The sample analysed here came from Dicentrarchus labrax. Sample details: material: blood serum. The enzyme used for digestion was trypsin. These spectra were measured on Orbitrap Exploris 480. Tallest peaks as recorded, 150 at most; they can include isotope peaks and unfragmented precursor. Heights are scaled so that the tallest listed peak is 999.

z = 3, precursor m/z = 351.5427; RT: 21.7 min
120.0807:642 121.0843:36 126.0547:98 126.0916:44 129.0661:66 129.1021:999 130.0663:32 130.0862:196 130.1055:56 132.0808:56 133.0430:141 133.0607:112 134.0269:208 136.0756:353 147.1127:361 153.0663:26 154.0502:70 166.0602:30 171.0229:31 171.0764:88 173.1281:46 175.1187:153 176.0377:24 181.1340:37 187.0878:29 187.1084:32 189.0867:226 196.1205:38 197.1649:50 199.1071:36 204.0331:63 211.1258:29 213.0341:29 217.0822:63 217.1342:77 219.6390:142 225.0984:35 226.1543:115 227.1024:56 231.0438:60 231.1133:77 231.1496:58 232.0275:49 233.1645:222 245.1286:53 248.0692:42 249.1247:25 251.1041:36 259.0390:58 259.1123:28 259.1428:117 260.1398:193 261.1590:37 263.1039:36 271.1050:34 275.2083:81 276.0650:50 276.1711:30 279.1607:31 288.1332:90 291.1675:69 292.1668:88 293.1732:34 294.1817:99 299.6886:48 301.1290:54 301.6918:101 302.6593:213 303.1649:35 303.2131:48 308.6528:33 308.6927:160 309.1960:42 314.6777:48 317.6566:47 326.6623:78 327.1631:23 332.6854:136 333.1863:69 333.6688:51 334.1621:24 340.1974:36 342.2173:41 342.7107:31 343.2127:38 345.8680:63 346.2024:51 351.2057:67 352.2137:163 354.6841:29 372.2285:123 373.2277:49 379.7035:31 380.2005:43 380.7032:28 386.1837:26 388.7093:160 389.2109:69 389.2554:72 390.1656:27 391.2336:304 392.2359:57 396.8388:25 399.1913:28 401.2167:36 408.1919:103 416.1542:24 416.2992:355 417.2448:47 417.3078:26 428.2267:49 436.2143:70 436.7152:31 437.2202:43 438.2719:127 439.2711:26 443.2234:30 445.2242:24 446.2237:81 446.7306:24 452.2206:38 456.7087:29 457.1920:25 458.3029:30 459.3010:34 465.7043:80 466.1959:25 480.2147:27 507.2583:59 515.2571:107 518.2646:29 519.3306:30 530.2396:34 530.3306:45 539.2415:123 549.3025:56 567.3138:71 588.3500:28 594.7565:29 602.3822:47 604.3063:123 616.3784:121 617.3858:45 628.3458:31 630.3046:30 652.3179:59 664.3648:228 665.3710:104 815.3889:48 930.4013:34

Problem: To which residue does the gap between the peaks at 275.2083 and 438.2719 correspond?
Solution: Observed difference: 163.0636. Matching residue: tyrosine (Y). Residue mass: 163.0633.

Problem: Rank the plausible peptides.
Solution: KFLPEYKK
Probability: 99%
Alternatives: -

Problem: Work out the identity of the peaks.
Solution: y1+ (147.1127) | y2+ (275.2083) | y3+ (438.2719) | y3++ (219.6390) | y4+ (567.3138) | y5+ (664.3648) | y5++ (332.6854) | b2+ (276.1711) | b3+ (389.2554) | y1-H2O+ (129.1021) | y1-NH3+ (130.0862) | y3-NH3++ (211.1258) | y4-H2O+ (549.3025) | b2-NH3+ (259.1428) | b3-NH3+ (372.2285) | precursor-NH3+++ (345.8680) | internal PEY (390.1656) | internal PEYK (518.2646) | F immonium (120.0807) | Y immonium (136.0756) | F immonium isotope (121.0843) | y1-H2O+ isotope (130.1055) | y5++ isotope (333.1863) | precursor-NH3+++ isotope (346.2024) | y3+ isotope (439.2711) | y5+ isotope (665.3710)

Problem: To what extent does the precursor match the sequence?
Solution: The theoretical value, m/z 351.5428, yields a relative error of -0.3 ppm.

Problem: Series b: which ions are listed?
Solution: b2 and b3.

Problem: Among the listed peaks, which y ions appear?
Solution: y1, y2, y3, y4 and y5.

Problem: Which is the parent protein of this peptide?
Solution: Coagulation factor VIII, procoagulant component (A0A8C4EWY5), residues 763 to 770; number of other genes with the same peptide: 2.